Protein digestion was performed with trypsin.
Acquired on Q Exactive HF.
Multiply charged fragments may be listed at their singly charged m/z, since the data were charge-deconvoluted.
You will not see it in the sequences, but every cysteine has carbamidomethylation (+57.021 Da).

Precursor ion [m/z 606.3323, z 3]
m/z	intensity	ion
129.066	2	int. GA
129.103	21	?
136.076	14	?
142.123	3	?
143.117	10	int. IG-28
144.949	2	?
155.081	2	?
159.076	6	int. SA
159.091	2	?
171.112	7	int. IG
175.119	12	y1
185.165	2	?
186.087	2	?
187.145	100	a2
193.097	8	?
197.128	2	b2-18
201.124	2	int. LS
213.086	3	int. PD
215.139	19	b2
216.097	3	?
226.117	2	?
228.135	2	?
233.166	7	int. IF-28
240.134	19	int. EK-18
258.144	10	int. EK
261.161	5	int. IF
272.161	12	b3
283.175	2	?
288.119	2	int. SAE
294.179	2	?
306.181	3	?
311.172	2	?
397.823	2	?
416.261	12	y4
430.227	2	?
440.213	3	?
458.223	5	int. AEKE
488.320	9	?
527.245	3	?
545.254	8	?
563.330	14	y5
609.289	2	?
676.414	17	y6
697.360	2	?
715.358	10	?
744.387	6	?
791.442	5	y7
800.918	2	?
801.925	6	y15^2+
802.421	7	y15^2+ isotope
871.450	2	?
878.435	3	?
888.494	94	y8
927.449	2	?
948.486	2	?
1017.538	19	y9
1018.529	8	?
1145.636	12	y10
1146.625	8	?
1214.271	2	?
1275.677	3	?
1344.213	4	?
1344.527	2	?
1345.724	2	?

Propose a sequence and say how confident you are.
1. TIGLSAEKEPDIFGAIR 0.99

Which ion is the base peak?
The ion a2 accounts for m/z 187.145: the first 2 residues (TI), charge 1+, minus CO.

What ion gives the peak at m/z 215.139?
The identity of the m/z 215.139 peak is b2: the first 2 residues (TI), charge 1+.